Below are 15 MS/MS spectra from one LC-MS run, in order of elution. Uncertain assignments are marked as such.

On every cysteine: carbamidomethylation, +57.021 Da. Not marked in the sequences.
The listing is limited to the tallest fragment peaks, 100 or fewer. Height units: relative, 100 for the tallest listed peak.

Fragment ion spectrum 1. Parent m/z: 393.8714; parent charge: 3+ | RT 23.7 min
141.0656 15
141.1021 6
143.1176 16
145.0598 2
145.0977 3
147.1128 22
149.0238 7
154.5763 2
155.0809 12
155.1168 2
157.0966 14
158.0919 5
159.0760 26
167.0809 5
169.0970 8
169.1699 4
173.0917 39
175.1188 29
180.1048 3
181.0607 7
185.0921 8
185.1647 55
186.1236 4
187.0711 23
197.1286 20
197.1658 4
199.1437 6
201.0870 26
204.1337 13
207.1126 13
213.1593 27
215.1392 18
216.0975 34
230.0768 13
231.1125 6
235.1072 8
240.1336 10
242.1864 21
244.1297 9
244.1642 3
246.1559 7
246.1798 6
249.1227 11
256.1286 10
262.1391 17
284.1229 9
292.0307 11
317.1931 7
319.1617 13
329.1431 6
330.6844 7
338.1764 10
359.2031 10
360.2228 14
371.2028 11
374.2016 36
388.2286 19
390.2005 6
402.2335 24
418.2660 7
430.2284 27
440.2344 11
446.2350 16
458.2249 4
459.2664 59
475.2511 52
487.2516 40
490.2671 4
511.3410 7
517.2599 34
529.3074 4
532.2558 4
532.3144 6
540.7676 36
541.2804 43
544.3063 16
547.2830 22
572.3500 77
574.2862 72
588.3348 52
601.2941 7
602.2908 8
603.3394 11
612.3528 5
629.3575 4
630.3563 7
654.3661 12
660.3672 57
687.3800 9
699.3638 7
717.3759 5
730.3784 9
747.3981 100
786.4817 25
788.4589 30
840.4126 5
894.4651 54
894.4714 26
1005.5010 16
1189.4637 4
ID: VGEFSGANK(me)EK (moderate) / VGEFSGANKE(me)K (very low)
The fragments leave the site open.
Ions assigned under the best match: 147.1128 is y1 +K, 418.2660 is y3 +K(me)E, 532.3144 is y4 +N, 603.3394 is y5 +A, 660.3672 is y6 +G, 330.6844 is y6^2, 747.3981 is y7 +S, 374.2016 is y7^2, 894.4651 is y8 +F, 540.7676 is y10^2 +GE, 157.0966 is b2 +VG, 730.3784 is y7-NH3, 1005.5010 is y9-H2O, 532.2558 is y10-NH3^2, 216.0975 is internal SGA

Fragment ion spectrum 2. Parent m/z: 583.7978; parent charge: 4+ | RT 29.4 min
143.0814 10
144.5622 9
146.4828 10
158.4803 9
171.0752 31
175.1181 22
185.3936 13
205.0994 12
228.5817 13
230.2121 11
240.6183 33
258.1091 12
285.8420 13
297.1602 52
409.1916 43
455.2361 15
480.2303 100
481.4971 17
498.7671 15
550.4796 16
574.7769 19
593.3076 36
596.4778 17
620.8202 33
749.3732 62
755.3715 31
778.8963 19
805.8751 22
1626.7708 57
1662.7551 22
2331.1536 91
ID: RDHALLEEQSK(me)QQSNEHLR (very low)
Ions assigned: 175.1181 is y1 +R, 755.3715 is y6, 620.8202 is y10^2, 749.3732 is y12^2 +EQ, 1626.7708 is y13 +E, 409.1916 is b3 +RDH, 205.0994 is b3^2, 480.2303 is b4 +A, 240.6183 is b4^2, 593.3076 is b5 +L, 297.1602 is b5^2, 258.1091 is internal EQ

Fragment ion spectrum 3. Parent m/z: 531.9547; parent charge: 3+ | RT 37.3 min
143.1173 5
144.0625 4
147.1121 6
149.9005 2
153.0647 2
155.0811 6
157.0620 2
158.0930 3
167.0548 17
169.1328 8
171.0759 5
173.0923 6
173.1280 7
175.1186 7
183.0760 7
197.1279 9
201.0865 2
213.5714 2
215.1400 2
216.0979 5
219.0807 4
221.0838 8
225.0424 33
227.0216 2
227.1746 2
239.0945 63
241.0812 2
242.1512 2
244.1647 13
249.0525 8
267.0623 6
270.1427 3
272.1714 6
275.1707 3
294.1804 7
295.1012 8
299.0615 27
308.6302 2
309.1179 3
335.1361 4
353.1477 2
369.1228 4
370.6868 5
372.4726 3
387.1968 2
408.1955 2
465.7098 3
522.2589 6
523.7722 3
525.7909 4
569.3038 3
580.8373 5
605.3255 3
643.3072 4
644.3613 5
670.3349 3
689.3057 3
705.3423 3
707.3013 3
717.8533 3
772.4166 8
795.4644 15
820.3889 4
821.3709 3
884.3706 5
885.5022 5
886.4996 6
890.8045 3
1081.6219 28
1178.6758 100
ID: EATNPPVIQEEK(me)PK (low) / EATNPPVIQE(me)EKPK (very low) / EATNPPVIQEE(me)KPK (very low)
The fragments leave the site open.
Ions assigned under the best match: 147.1121 is y1 +K, 244.1647 is y2 +P, 644.3613 is y5 +EEK(me), 772.4166 is y6 +Q, 885.5022 is y7 +I, 1081.6219 is y9 +PV, 1178.6758 is y10 +P, 201.0865 is b2 +EA, 580.8373 is y10-H2O^2, 183.0760 is b2-H2O, 173.0923 is a2, 294.1804 is internal PPV

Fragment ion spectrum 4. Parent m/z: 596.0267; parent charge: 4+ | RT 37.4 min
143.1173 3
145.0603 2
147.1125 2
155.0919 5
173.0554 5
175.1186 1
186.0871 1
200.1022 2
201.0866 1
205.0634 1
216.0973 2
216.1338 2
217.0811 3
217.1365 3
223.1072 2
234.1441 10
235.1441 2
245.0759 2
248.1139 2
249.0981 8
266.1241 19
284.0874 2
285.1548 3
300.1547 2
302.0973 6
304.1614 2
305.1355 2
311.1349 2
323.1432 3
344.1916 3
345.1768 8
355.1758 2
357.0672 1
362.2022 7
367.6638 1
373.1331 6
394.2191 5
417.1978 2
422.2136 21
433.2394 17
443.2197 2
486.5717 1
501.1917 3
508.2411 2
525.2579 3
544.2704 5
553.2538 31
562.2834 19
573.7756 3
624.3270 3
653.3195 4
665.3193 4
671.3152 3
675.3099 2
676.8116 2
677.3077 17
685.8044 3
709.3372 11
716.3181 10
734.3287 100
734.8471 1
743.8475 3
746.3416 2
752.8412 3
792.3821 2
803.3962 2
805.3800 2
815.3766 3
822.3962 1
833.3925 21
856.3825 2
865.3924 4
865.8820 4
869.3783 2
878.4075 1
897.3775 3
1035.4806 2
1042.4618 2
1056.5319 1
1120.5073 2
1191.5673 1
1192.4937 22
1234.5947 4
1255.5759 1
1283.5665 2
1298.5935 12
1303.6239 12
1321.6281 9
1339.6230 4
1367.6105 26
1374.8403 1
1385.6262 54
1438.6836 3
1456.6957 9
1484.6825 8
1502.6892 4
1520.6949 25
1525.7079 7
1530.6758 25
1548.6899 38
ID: HQGVMVGM(ox)GQK(me)DSYVGDEAQSK (moderate) / HQGVMVGM(ox)GQKD(me)SYVGDEAQSK (very low)
The fragments leave the site open.
Ions assigned under the best match: 147.1125 is y1 +K, 234.1441 is y2 +S, 362.2022 is y3 +Q, 433.2394 is y4 +A, 562.2834 is y5 +E, 677.3077 is y6 +D, 734.3287 is y7 +G, 833.3925 is y8 +V, 417.1978 is y8^2, 734.8471 is y13^2, 1525.7079 is y14 +G, 865.3924 is y16^2 +GM(ox), 266.1241 is b2 +HQ, 323.1432 is b3 +G, 422.2136 is b4 +V, 553.2538 is b5 +M, 709.3372 is b7 +VG, 355.1758 is b7^2, 856.3825 is b8 +M(ox), 1298.5935 is b12, 1385.6262 is b13 +S, 1548.6899 is b14 +Y, 216.1338 is y2-H2O, 344.1916 is y3-H2O, 345.1768 is y3-NH3, 544.2704 is y5-H2O, 716.3181 is y7-H2O, 248.1139 is b2-H2O, 249.0981 is b2-NH3, 305.1355 is b3-H2O, 792.3821 is b8-CH4SO, 1234.5947 is b12-CH4SO, 1321.6281 is b13-CH4SO, 1367.6105 is b13-H2O, 1484.6825 is b14-CH4SO, 1530.6758 is b14-H2O, 394.2191 is a4, 525.2579 is a5, 1520.6949 is a14, 145.0603 is internal GD-CO, 173.0554 is internal GD, 186.0871 is internal QG, 200.1022 is internal AQ, 201.0866 is internal EA, 205.0634 is internal GM(ox), 216.0973 is internal QS, 217.0811 is internal DE-CO, 245.0759 is internal DE, 284.0874 is internal GDE-H2O, 285.1548 is internal QGV, 302.0973 is internal GDE, 373.1331 is internal GDEA, 508.2411 is internal K(me)DSY

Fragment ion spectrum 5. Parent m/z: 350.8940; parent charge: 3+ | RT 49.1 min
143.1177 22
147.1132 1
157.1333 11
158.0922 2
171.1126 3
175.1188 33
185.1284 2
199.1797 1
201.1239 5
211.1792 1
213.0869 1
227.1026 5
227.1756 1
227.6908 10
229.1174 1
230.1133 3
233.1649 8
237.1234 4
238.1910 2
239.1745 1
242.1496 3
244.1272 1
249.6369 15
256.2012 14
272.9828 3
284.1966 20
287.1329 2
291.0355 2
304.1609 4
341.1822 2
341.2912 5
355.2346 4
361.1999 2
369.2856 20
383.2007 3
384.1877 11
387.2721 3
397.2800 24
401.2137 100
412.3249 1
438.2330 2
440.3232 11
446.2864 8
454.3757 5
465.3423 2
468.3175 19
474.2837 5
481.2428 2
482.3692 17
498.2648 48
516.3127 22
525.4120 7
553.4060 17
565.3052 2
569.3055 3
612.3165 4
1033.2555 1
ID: IK(me)IIAPPER (high)
PTMs: methylation on K2; Molecular formula: C49H87N13O12; Residues the ladder does not order: I1-K2
Ions assigned: 175.1188 is y1 +R, 304.1609 is y2 +E, 401.2137 is y3 +P, 498.2648 is y4 +P, 249.6369 is y4^2, 569.3055 is y5 +A, 256.2012 is b2 +IK(me), 369.2856 is b3 +I, 482.3692 is b4 +I, 553.4060 is b5 +A, 158.0922 is y1-NH3, 287.1329 is y2-NH3, 383.2007 is y3-H2O, 384.1877 is y3-NH3, 481.2428 is y4-NH3, 238.1910 is b2-H2O, 239.1745 is b2-NH3, 465.3423 is b4-NH3, 341.2912 is a3, 454.3757 is a4, 525.4120 is a5, 157.1333 is internal IA-CO, 185.1284 is internal IA, 199.1797 is internal II-CO, 227.1026 is internal PE, 227.1756 is internal II, 440.3232 is internal K(me)IIA

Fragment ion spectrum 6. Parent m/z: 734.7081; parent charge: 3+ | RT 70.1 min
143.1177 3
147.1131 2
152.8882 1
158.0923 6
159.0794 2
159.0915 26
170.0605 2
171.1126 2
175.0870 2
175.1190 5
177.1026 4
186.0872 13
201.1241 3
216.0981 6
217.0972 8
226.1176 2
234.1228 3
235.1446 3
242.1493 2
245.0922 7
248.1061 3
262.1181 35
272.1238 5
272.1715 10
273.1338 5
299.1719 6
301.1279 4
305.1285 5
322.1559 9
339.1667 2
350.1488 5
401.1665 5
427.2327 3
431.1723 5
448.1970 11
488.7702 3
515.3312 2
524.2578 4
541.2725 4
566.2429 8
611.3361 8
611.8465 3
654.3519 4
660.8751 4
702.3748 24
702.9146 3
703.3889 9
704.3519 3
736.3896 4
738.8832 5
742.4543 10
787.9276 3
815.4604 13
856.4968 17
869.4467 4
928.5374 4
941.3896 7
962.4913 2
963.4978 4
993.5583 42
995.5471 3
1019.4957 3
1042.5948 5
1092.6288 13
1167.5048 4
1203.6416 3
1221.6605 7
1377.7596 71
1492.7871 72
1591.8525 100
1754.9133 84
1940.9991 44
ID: FNWYVDGVEVHNAK(ac)TKPR (low) / FNWYVDGVEVHNAKTK(ac)PR (very low)
The fragments leave the site open.
Ions assigned under the best match: 175.1190 is y1 +R, 272.1715 is y2 +P, 742.4543 is y6, 856.4968 is y7 +N, 993.5583 is y8 +H, 1092.6288 is y9 +V, 1221.6605 is y10 +E, 611.3361 is y10^2, 660.8751 is y11^2 +V, 1377.7596 is y12 +G, 1492.7871 is y13 +D, 1591.8525 is y14 +V, 1754.9133 is y15 +Y, 1940.9991 is y16 +W, 262.1181 is b2 +FN, 448.1970 is b3 +W, 158.0923 is y1-NH3, 488.7702 is y8-NH3^2, 869.4467 is y15-NH3^2, 962.4913 is y16-NH3^2, 245.0922 is b2-NH3, 431.1723 is b3-NH3, 234.1228 is a2, 186.0872 is internal NA, 242.1493 is internal AK(ac), 272.1238 is internal VDG, 273.1338 is internal NW-CO, 301.1279 is internal NW, 322.1559 is internal WY-CO, 350.1488 is internal WY, 401.1665 is internal DGVE, 143.1177 is imm K(ac), 159.0915 is imm W

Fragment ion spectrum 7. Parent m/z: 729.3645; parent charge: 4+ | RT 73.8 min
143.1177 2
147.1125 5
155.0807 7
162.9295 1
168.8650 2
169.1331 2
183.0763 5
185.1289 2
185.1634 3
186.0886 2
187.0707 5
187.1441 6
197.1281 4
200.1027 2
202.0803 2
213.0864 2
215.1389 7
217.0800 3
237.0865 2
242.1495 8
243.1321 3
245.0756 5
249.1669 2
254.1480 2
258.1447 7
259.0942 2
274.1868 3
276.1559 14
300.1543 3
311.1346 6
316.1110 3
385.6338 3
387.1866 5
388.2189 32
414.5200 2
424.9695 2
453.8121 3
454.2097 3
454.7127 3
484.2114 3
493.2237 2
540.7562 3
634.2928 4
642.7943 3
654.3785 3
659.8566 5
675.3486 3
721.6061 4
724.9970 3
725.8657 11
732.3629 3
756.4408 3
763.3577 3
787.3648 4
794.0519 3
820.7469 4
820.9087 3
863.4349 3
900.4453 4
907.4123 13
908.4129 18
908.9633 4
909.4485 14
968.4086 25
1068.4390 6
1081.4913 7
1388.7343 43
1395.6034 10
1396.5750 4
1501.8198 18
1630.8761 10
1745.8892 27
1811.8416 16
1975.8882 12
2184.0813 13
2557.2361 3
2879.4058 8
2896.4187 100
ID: QAQQERDELADEIANSSGK(me)GALALEEK (very low)
Ions assigned: 147.1125 is y1 +K, 276.1559 is y2 +E, 1388.7343 is y14, 1501.8198 is y15 +I, 1630.8761 is y16 +E, 1745.8892 is y17 +D, 908.9633 is y18^2 +A, 200.1027 is b2 +QA, 493.2237 is b8^2, 642.7943 is b11^2 +LAD, 258.1447 is y2-H2O, 387.1866 is y3-H2O, 900.4453 is y18-NH3^2, 183.0763 is b2-NH3, 311.1346 is b3-NH3, 968.4086 is b8-NH3, 484.2114 is b8-H2O^2, 1081.4913 is b9-NH3, 540.7562 is b9-H2O^2, 1395.6034 is b12-H2O, 242.1495 is internal GAL, 300.1543 is internal LAD, 316.1110 is internal ADE

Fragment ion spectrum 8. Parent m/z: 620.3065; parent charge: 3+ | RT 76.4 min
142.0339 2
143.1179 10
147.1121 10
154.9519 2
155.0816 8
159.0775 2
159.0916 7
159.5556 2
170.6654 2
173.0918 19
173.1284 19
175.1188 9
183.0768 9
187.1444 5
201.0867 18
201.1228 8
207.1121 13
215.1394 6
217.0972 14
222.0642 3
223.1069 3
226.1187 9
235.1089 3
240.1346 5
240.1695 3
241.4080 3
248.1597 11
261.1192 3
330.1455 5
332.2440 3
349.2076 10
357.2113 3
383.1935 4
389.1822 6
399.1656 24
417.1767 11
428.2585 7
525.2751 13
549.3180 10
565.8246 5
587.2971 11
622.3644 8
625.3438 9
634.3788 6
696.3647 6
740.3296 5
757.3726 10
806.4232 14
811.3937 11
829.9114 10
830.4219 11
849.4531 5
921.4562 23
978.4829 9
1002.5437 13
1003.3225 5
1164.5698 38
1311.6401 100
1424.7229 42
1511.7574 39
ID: unidentified

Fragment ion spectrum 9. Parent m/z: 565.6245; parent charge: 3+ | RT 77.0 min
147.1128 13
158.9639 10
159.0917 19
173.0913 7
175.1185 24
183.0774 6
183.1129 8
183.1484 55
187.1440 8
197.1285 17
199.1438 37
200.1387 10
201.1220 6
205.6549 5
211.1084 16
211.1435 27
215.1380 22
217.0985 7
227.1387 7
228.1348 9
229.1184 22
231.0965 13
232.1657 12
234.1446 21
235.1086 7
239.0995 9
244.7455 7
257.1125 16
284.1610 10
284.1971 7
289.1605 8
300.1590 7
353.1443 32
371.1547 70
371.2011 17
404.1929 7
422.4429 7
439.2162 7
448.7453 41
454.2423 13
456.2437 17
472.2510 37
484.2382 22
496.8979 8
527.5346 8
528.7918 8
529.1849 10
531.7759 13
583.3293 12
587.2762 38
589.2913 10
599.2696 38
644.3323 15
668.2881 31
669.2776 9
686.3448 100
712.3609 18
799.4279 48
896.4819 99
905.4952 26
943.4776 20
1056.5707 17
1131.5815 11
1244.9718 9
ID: (+26)-ETNLDSLPLVDTHSK (high)
PTMs: an acetaldehyde adduct on the N-terminus; Residues the ladder does not order: E1-T2, S6-L7
Ions assigned: 147.1128 is y1 +K, 234.1446 is y2 +S, 371.2011 is y3 +H, 472.2510 is y4 +T, 587.2762 is y5 +D, 686.3448 is y6 +V, 799.4279 is y7 +L, 896.4819 is y8 +P, 448.7453 is y8^2, 257.1125 is b2 +(+26)-ET, 371.1547 is b3 +N, 484.2382 is b4 +L, 599.2696 is b5 +D, 454.2423 is y4-H2O, 239.0995 is b2-H2O, 353.1443 is b3-H2O, 668.2881 is b6-H2O, 669.2776 is b6-NH3, 229.1184 is a2, 456.2437 is a4, 183.1129 is internal SL-H2O, 183.1484 is internal LP-CO, 200.1387 is internal NL-CO, 201.1220 is internal SL, 211.1435 is internal LP, 228.1348 is internal NL

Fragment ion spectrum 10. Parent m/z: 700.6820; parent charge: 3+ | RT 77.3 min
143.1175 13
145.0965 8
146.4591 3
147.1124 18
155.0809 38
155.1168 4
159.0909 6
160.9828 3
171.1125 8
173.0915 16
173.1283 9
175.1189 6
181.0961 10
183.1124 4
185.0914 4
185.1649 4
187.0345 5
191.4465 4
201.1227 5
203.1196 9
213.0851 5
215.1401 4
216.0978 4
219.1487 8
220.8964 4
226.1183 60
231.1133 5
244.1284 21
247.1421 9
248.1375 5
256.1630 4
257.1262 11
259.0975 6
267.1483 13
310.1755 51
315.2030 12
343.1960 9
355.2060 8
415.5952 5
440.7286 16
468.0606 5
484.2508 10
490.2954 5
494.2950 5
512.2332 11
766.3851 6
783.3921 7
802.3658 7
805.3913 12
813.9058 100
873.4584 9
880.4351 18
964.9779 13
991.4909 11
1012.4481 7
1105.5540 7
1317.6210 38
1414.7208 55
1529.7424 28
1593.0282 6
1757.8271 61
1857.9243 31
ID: ATAVMPDGQFK(me)DISLSDYK (moderate) / ATAVMPDGQFKD(me)ISLSDYK (very low)
The fragments leave the site open.
Ions assigned under the best match: 147.1124 is y1 +K, 310.1755 is y2 +Y, 512.2332 is y4 +SD, 1414.7208 is y12, 1529.7424 is y13 +D, 813.9058 is y14^2 +P, 1757.8271 is y15 +M, 173.0915 is b2 +AT, 244.1284 is b3 +A, 343.1960 is b4 +V, 805.3913 is y14-NH3^2, 155.0809 is b2-H2O, 226.1183 is b3-H2O, 145.0965 is a2, 315.2030 is a4, 143.1175 is internal AV-CO, 171.1125 is internal AV, 173.1283 is internal IS-CO, 183.1124 is internal IS-H2O, 185.0914 is internal PD-CO, 201.1227 is internal IS, 203.1196 is internal VM-CO, 213.0851 is internal PD, 231.1133 is internal VM

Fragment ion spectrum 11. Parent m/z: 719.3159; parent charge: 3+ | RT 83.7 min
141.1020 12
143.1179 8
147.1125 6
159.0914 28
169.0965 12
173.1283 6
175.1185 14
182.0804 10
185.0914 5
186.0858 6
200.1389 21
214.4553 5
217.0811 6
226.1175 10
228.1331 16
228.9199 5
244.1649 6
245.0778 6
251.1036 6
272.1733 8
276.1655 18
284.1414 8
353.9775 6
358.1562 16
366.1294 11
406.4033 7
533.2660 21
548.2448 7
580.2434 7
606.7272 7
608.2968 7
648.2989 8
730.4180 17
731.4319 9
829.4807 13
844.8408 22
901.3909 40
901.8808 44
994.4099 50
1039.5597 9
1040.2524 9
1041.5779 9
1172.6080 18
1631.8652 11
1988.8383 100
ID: APWIEQEGPEYWDQETR plus a sodium ion in place of a proton (+21.982 Da), site not determined (low)
Ions assigned: 175.1185 is y1 +R, 276.1655 is y2 +T, 533.2660 is y4 +QE, 648.2989 is y5 +D, 844.8408 is y13^2, 901.3909 is y14^2 +I, 169.0965 is b2 +AP, 141.1020 is a2, 548.2448 is internal PWIE(na), 159.0914 is imm W

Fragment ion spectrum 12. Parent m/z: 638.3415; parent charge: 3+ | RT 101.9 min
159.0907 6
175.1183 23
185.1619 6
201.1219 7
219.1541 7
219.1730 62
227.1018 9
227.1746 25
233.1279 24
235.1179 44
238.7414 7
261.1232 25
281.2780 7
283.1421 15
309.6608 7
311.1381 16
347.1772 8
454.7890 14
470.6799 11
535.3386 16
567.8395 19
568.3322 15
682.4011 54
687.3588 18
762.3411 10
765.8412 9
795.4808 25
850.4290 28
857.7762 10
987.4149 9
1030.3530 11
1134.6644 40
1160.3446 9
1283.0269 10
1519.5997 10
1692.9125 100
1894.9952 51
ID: HPYFYAPELLFFAK(me)R (high)
PTMs: methylation on K14; Molecular formula: C97H133N21O20; Residues the ladder does not order: H1-P2, Y3-A6, P7-E8, F12-K14
Ions assigned: 175.1183 is y1 +R, 535.3386 is y4 +FAK(me), 682.4011 is y5 +F, 795.4808 is y6 +L, 454.7890 is y7^2 +L, 1134.6644 is y9 +PE, 567.8395 is y9^2, 235.1179 is b2 +HP

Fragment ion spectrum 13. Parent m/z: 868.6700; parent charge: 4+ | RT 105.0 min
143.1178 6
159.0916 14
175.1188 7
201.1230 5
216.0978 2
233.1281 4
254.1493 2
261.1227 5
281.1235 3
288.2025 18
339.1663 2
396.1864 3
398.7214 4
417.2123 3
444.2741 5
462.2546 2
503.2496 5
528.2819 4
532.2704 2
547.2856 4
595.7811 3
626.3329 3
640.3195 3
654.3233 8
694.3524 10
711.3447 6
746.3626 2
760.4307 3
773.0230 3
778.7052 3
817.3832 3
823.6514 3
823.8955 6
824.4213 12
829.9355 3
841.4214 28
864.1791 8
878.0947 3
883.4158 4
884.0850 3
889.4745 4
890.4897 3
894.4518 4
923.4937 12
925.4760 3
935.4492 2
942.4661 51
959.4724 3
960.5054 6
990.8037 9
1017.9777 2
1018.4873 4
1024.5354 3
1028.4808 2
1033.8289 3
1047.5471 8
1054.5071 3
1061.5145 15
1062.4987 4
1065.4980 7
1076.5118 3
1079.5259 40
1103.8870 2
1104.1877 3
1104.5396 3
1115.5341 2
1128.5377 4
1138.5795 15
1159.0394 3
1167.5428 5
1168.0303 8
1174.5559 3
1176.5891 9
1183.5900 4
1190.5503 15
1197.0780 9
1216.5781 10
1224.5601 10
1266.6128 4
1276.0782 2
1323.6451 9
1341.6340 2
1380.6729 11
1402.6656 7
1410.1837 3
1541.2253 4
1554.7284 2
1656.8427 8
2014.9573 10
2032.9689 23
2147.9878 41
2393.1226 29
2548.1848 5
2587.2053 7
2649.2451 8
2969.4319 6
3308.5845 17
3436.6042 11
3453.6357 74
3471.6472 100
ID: YPIEHGIITNWDDMEK(me)IWHHTFYNELR (moderate) / YPIEHGIITNWDDME(me)KIWHHTFYNELR (very low)
The fragments leave the site open.
Ions assigned under the best match: 175.1188 is y1 +R, 288.2025 is y2 +L, 694.3524 is y5 +YNE, 841.4214 is y6 +F, 942.4661 is y7 +T, 1079.5259 is y8 +H, 1216.5781 is y9 +H, 1402.6656 is y10 +W, 959.4724 is y14^2, 2032.9689 is y15 +D, 2147.9878 is y16 +D, 1167.5428 is y17^2 +W, 778.7052 is y17^3, 1224.5601 is y18^2 +N, 2969.4319 is y23, 3308.5845 is y26 +PIE, 261.1227 is b2 +YP, 503.2496 is b4 +IE, 923.4937 is b8, 462.2546 is b8^2, 1024.5354 is b9 +T, 1138.5795 is b10 +N, 1554.7284 is b13 +WDD, 1128.5377 is b18^2, 2393.1226 is b19 +H, 1197.0780 is b19^2, 339.1663 is y5-NH3^2, 1061.5145 is y8-H2O, 1062.4987 is y8-NH3, 2014.9573 is y15-H2O, 1065.4980 is y16-H2O^2, 1159.0394 is y17-NH3^2, 1541.2253 is y24-NH3^2, 654.3233 is b11-NH3^2, 711.3447 is b12-H2O^2, 1380.6729 is b22-H2O^2, 233.1281 is a2, 864.1791 is parent-H2O^4, 3471.6472 is parent, 216.0978 is internal TN, 159.0916 is imm W

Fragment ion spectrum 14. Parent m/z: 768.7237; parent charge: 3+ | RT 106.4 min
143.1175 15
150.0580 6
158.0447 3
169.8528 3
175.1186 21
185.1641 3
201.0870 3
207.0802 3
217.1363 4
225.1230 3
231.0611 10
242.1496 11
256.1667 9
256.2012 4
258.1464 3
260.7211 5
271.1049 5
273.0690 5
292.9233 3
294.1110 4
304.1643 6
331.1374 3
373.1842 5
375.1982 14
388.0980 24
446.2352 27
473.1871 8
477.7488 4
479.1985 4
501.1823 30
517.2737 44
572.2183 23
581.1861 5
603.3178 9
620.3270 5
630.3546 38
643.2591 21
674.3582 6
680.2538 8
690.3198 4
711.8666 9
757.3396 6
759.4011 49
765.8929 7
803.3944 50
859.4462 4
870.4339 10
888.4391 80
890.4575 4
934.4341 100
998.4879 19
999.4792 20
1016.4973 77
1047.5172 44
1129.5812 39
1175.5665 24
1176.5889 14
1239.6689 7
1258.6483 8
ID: LK(me)SMEAEMIQLQEELAAAER (high)
PTMs: methylation on K2; Molecular formula: C97H166N26O34S2; Residues the ladder does not order: L1-K2, S3-E5
Ions assigned: 175.1186 is y1 +R, 304.1643 is y2 +E, 375.1982 is y3 +A, 446.2352 is y4 +A, 517.2737 is y5 +A, 630.3546 is y6 +L, 759.4011 is y7 +E, 888.4391 is y8 +E, 1016.4973 is y9 +Q, 1129.5812 is y10 +L, 256.2012 is b2 +LK(me), 603.3178 is b5 +SME, 674.3582 is b6 +A, 803.3944 is b7 +E, 934.4341 is b8 +M, 1047.5172 is b9 +I, 1175.5665 is b10 +Q, 870.4339 is y8-H2O, 998.4879 is y9-H2O, 999.4792 is y9-NH3, 201.0870 is internal EA, 242.1496 is internal IQ, 256.1667 is internal LAA

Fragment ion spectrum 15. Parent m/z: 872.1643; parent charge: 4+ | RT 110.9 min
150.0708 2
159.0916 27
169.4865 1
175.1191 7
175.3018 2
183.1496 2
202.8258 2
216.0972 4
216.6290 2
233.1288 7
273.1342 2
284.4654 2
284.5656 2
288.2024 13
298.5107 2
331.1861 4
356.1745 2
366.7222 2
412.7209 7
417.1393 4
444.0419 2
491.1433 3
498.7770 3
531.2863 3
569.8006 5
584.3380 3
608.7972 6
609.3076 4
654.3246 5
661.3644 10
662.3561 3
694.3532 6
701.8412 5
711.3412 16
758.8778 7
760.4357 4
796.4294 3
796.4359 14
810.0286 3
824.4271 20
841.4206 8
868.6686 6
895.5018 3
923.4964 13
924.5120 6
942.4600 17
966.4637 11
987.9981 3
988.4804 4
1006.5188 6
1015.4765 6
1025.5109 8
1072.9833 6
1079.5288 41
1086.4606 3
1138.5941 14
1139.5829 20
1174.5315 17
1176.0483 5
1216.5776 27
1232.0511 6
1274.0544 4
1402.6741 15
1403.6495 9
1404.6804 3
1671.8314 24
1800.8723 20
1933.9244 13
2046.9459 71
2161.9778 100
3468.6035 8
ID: YPIEHGIITNWDDMEK(fo)IWHHTFYNELR (high)
PTMs: formylation on K16; Molecular formula: C161H225N41O45S; Residues the ladder does not order: Y1-I8, T9-N10, K16-I17, N24-E25
Ions assigned: 175.1191 is y1 +R, 288.2024 is y2 +L, 531.2863 is y4 +NE, 694.3532 is y5 +Y, 841.4206 is y6 +F, 942.4600 is y7 +T, 1079.5288 is y8 +H, 1216.5776 is y9 +H, 608.7972 is y9^2, 1402.6741 is y10 +W, 701.8412 is y10^2, 1671.8314 is y12 +K(fo)I, 1800.8723 is y13 +E, 966.4637 is y14^2 +M, 2046.9459 is y15 +D, 2161.9778 is y16 +D, 1174.5315 is y17^2 +W, 923.4964 is b8, 1138.5941 is b10 +TN, 569.8006 is b10^2, 1015.4765 is y15-NH3^2, 1072.9833 is y16-NH3^2, 654.3246 is b11-NH3^2, 711.3412 is b12-H2O^2, 233.1288 is a2, 895.5018 is a8, 216.0972 is internal TN, 417.1393 is internal WDD, 491.1433 is internal DDME, 159.0916 is imm W

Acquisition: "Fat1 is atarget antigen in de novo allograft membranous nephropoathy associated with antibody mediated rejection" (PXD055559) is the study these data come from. Sample origin: Homo sapiens. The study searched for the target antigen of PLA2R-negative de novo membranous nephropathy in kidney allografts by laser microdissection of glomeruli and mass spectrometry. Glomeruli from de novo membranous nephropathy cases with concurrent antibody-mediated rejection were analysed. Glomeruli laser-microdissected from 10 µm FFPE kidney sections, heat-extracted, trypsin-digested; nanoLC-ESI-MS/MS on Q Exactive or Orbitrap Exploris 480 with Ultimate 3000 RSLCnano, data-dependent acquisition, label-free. Conditions of this sample: material: kidney allograft glomeruli (laser-microdissected, FFPE). Proteolysis: trypsin.